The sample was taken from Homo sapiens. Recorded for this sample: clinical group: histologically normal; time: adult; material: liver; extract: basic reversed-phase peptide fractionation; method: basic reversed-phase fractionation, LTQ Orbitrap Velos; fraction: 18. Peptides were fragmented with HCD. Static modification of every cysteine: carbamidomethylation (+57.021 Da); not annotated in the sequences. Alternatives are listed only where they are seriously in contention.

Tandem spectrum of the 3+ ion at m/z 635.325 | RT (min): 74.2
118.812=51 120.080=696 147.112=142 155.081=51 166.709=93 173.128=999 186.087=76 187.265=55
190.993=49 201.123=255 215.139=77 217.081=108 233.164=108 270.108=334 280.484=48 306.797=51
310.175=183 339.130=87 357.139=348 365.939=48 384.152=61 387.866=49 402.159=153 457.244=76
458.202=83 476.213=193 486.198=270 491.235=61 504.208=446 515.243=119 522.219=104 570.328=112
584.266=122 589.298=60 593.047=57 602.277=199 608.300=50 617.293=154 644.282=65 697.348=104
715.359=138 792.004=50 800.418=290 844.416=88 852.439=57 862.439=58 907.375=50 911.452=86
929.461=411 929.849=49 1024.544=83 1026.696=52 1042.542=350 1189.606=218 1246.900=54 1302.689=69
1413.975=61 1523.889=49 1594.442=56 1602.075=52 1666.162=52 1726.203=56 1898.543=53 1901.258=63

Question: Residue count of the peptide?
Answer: 16 residues long.

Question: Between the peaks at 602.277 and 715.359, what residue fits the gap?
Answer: The gap amounts to 113.082; the matching residue is leucine or isoleucine (L/I) at residue mass 113.084.

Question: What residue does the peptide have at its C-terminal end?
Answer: That is lysine (K).

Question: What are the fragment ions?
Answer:
y1: 147.112
y2: 310.175
y3: 457.244
y4: 570.328
y6: 800.418
y7: 929.461
y8: 1042.542
y9: 1189.606
y10: 1302.689
b2: 201.123
b6: 602.277
b7: 715.359
y7-H2O: 911.452
b6-H2O: 584.266
b7-H2O: 697.348
b8-H2O: 844.416
a2: 173.128
int(GQ): 186.087
int(IT): 215.139
int(TD): 217.081
int(TDGQ): 402.159
imm. F: 120.080

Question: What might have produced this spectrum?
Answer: SITDGQIFLETELFYK
ID confidence: 99%